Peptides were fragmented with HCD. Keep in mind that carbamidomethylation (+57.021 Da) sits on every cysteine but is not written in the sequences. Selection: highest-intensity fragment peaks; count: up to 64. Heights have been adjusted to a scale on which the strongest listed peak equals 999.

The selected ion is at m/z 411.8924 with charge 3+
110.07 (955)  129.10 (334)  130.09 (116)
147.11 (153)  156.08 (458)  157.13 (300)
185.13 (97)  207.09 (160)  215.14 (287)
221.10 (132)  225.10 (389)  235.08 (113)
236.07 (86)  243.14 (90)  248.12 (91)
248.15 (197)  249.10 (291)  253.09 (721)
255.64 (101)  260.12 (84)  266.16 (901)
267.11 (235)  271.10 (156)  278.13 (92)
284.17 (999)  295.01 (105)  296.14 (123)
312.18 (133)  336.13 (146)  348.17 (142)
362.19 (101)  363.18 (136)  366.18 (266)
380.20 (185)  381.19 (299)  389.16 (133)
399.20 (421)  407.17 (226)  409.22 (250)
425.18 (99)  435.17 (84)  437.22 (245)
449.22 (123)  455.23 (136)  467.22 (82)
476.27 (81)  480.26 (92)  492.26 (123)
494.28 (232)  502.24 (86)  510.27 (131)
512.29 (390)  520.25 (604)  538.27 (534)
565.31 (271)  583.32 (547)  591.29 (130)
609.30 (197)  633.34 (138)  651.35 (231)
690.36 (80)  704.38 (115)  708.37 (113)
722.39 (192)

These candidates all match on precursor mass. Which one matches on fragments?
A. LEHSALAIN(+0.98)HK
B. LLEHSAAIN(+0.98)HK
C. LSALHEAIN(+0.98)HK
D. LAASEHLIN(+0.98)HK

A

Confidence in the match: 95%
Annotation: 284.17 -> y2, 110.07 -> imm(H), 266.16 -> y2-H2O, 253.09 -> int N(+0.98)H, 520.25 -> b5-H2O, 583.32 -> y5, 538.27 -> b5, 399.20 -> y3, 512.29 -> y4, 225.10 -> int HS, 129.10 -> y1-H2O, 157.13 -> int AL-CO, 381.19 -> y3-H2O, 249.10 -> int EH-H2O, 215.14 -> a2, 366.18 -> int IN(+0.98)H, 409.22 -> int HSAL, 437.22 -> int AIN(+0.98)H, 267.11 -> int EH, 494.28 -> y4-H2O, 651.35 -> b6, 722.39 -> b7, 380.20 -> b3, 207.09 -> int HS-H2O, 147.11 -> y1, 633.34 -> b6-H2O, 510.27 -> a5, 449.22 -> b4-H2O, 296.14 -> int HSA, 130.09 -> y1-NH3, 704.38 -> b7-H2O, 362.19 -> b3-H2O, 425.18 -> int EHSA, 185.13 -> int AL, 278.13 -> int HSA-H2O, 243.14 -> b2, 467.22 -> b4